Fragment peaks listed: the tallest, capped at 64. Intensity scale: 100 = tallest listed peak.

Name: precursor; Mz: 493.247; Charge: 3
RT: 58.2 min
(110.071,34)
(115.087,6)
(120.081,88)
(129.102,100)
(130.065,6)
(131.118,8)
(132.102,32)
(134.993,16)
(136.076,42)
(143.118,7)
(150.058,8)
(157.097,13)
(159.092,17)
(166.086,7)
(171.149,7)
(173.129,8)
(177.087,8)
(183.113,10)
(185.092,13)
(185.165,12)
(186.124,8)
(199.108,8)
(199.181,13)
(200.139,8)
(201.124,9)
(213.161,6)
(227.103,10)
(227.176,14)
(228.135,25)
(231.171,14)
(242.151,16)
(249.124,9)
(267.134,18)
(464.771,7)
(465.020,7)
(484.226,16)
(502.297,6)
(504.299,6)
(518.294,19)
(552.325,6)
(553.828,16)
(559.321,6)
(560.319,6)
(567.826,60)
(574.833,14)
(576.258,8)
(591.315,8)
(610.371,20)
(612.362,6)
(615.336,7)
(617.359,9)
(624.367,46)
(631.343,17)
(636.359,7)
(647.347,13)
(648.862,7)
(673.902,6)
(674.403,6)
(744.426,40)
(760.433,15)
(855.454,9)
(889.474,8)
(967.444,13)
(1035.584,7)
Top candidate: AGVVPSPFEHCHVV
Estimated probability: 60%
Next best: anything else (confidence 40%)
Precursor neutral mass: 1476.719 Da
Peak annotations:
(110.071,34) imm H
(115.087,6) none
(120.081,88) imm F
(129.102,100) none
(130.065,6) none
(131.118,8) none
(132.102,32) none
(134.993,16) none
(136.076,42) none
(143.118,7) none
(150.058,8) none
(157.097,13) none
(159.092,17) none
(166.086,7) none
(171.149,7) none
(173.129,8) none
(177.087,8) none
(183.113,10) none
(185.092,13) none
(185.165,12) none
(186.124,8) none
(199.108,8) none
(199.181,13) none
(200.139,8) a3
(201.124,9) none
(213.161,6) none
(227.103,10) none
(227.176,14) none
(228.135,25) b3
(231.171,14) none
(242.151,16) none
(249.124,9) none
(267.134,18) none
(464.771,7) none
(465.020,7) none
(484.226,16) y8^2
(502.297,6) none
(504.299,6) none
(518.294,19) none
(552.325,6) none
(553.828,16) none
(559.321,6) none
(560.319,6) none
(567.826,60) none
(574.833,14) none
(576.258,8) y10^2
(591.315,8) none
(610.371,20) none
(612.362,6) none
(615.336,7) none
(617.359,9) none
(624.367,46) none
(631.343,17) none
(636.359,7) none
(647.347,13) none
(648.862,7) none
(673.902,6) none
(674.403,6) none
(744.426,40) none
(760.433,15) none
(855.454,9) none
(889.474,8) none
(967.444,13) y8
(1035.584,7) none

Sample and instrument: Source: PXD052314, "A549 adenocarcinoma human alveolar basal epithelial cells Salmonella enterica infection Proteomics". Species listed for the study: Escherichia coli and Homo sapiens. Conditions of this sample: strain: A549; material: cells. Protease digestion: not performed. Which instrument and fragmentation? Orbitrap Exploris 480 and HCD.